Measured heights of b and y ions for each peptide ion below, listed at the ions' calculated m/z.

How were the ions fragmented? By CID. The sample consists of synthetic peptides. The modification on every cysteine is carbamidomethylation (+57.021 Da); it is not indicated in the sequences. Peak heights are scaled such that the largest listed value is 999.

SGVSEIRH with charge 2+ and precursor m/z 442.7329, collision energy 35
145.061	20	b(2)
156.077	170	y(1)
244.129	130	b(3)
277.656	10	y(4)^2
312.178	170	y(2)
321.172	240	y(5)^2
331.161	50	b(4)
365.198	20	b(7)^2
370.706	380	y(6)^2
399.217	140	y(7)^2
425.262	400	y(3)
460.204	50	b(5)
554.305	240	y(4)
573.288	20	b(6)
641.337	999	y(5)
729.389	450	b(7)
740.405	50	y(6)

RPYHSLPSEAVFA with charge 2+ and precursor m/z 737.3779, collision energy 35
237.123	30	y(2)
254.161	10	b(2)
534.267	60	b(9)^2
536.271	10	y(5)
554.283	30	b(4)
569.786	330	b(10)^2
610.801	70	y(11)^2
619.320	999	b(11)^2
623.304	20	y(6)
641.315	30	b(5)
659.327	20	y(12)^2
692.854	739	b(12)^2
720.356	300	y(7)
754.399	180	b(6)
1057.531	10	y(10)
1067.527	20	b(9)
1138.564	50	b(10)
1220.595	20	y(11)
1237.632	70	b(11)

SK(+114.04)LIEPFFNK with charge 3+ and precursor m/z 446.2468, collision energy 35
261.156	20	y(2)
278.676	70	b(4)^2
326.676	999	y(5)^2
330.177	50	b(2)
343.198	490	b(5)^2
391.198	20	y(6)^2
391.724	70	b(6)^2
408.224	100	y(3)
465.258	40	b(7)^2
504.282	50	y(8)^2
538.792	10	b(8)^2
555.293	140	y(4)
556.345	160	b(4)
652.345	490	y(5)
685.388	410	b(5)
781.388	20	y(6)
782.441	10	b(6)

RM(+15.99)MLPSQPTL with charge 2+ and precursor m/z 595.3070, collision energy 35
233.150	30	y(2)
330.202	599	y(3)
430.710	10	b(7)^2
435.184	40	b(3)
458.261	30	y(4)
479.236	80	b(8)^2
529.760	410	b(9)^2
545.293	10	y(5)
548.268	230	b(4)
642.346	190	y(6)
645.321	10	b(5)
732.353	30	b(6)
755.430	20	y(7)
860.412	999	b(7)
1058.512	10	b(9)

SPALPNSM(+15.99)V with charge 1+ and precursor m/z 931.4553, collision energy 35
352.154	30	y(3)
369.213	10	b(4)
466.266	10	b(5)
563.249	999	y(5)
580.309	20	b(6)
667.341	30	b(7)
676.333	220	y(6)
747.371	20	y(7)
814.376	60	b(8)
844.423	10	y(8)

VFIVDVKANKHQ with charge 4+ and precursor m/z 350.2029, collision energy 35
147.076	20	y(1)
247.144	170	b(2)
275.496	999	y(7)^3
299.159	20	y(5)^2
360.228	30	b(3)
363.206	20	y(6)^2
384.556	989	y(10)^3
412.741	70	y(7)^2
417.912	20	b(11)^3
433.579	509	y(11)^3
470.254	350	y(8)^2
519.788	450	y(9)^2
574.324	110	b(5)
576.330	30	y(10)^2

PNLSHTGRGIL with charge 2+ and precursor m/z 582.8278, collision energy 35
212.103	189	b(2)
325.187	122	b(3)
377.222	33	y(7)^2
412.219	78	b(4)
420.738	11	y(8)^2
432.228	89	b(8)^2
458.309	33	y(4)
460.738	222	b(9)^2
477.280	133	y(9)^2
515.330	155	y(5)
517.281	999	b(10)^2
534.301	122	y(10)^2
549.278	133	b(5)
616.378	233	y(6)
650.326	33	b(6)
753.437	289	y(7)
840.469	344	y(8)
863.448	22	b(8)
920.470	22	b(9)
953.553	155	y(9)
1033.554	11	b(10)
1067.596	22	y(10)

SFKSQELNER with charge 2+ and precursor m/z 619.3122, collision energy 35
235.108	20	b(2)
304.162	30	y(2)
363.203	60	b(3)
418.204	110	y(3)
450.235	100	b(4)
502.262	649	y(8)^2
531.289	180	y(4)
532.256	70	b(9)^2
575.796	100	y(9)^2
578.293	80	b(5)
660.331	170	y(5)
707.336	60	b(6)
788.390	260	y(6)
820.420	50	b(7)
875.422	999	y(7)
934.463	20	b(8)
1003.517	110	y(8)
1063.505	60	b(9)